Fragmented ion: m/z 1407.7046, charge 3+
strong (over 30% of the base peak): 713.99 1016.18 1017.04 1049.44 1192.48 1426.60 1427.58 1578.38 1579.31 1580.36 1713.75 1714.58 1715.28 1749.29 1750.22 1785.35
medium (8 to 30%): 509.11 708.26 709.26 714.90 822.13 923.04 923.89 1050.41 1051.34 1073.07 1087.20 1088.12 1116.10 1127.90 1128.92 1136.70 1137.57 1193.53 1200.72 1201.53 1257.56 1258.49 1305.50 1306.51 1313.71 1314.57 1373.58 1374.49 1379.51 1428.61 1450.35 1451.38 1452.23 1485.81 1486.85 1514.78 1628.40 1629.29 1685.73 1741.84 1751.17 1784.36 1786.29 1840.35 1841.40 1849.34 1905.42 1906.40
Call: (+57.02)-QNLLQAAGNVGQASGELLQQIGESDTDPHFQDVLMQLAK
Confidence in the match: very low
Assigned peaks:
713.99	y12(2+)
822.13	y14(2+)
923.04	y16(2+)
1016.18	y18(2+)
1049.44	b10-17
1050.41	b10-17 isotope
1087.20	b21-18(2+)
1136.70	y20(2+)
1192.48	y10
1193.53	y10 isotope
1200.72	y21(2+)
1257.56	y22(2+)
1313.71	y23(2+)
1426.60	y12
1450.35	y26(2+)
1485.81	y27(2+)
1578.38	y29(2+)
1713.75	y32(2+)
1749.29	y33(2+)
1784.36	y34(2+)
1905.42	y36(2+)

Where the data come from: The proteins were cleaved with trypsin. Fragmentation was carried out by CID. Fragment masses are of low resolution, good to about 0.5 m/z.